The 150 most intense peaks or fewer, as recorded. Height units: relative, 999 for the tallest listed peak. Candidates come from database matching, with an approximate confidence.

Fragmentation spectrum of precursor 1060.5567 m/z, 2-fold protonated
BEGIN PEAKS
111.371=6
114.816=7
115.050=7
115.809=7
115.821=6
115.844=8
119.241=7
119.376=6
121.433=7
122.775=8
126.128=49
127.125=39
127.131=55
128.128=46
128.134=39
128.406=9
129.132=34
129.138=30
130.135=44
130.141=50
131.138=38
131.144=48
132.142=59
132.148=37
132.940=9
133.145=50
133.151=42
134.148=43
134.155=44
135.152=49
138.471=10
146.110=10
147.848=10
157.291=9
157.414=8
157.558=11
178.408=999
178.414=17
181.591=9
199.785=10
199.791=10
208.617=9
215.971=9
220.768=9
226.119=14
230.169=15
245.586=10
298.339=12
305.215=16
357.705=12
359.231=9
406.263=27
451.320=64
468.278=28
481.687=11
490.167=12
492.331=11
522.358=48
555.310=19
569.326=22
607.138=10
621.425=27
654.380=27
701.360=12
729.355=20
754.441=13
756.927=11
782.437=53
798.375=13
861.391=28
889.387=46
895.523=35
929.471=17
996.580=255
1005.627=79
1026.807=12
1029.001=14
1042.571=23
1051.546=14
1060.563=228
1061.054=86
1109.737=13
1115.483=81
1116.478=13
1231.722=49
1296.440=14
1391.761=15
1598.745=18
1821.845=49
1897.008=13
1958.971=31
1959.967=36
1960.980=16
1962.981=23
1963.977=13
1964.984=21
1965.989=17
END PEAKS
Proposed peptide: (+304.21)-TYC(+57.02)C(+57.02)PEPSTVVAK(+304.21) (99%)
Modifications: a TMTpro tag on the N-terminus, carbamidomethylation on C3, carbamidomethylation on C4 and a TMTpro tag on K13; Theoretical neutral mass: 2119.0939 Da; Matched intensity: 37%; Source protein: Ribonuclease P protein subunit p40 (RPP40, O75818); Taxon: Homo sapiens; Measured neutral mass: 2119.099 Da; Cleavage: one end was not made by the enzyme; Order not shown by the fragments: P5-E6, P7-V10
Marked peaks: 126.128 [reporter], 127.125 [reporter], 127.131 [reporter], 128.128 [reporter], 128.134 [reporter], 129.132 [reporter], 129.138 [reporter], 130.135 [reporter], 130.141 [reporter], 131.138 [reporter], 131.144 [reporter], 132.142 [reporter], 132.148 [reporter], 133.145 [reporter], 133.151 [reporter], 134.148 [reporter], 134.155 [reporter], 135.152 [reporter], 305.215 [intact tag], 406.263 [b1], 451.320 [y1], 522.358 [y2], 555.310 [internal PSTVVA], 569.326 [b2], 621.425 [y3], 701.360 [a3], 729.355 [b3], 861.391 [a4], 889.387 [b4], 1005.627 [y7], 1051.546 [precursor-H2O++], 1115.483 [b6], 1116.478 [b6 iso1], 1231.722 [y9], 1391.761 [y10], 1598.745 [b11]

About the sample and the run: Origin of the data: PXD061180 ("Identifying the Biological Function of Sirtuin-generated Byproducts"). Sample species: Homo sapiens. The sample: strain: HCT116; material: cell lysate; extract: soluble fraction after 48-58 °C heat gradient; multiplexed treatments: water control, O-acetyl-ADP-ribose, ADP-ribose, nicotinamide, NAD, AMP (1 mM each). The digestion used trypsin. The mass spectrometer used was Orbitrap Fusion Lumos, with HCD as the fragmentation method.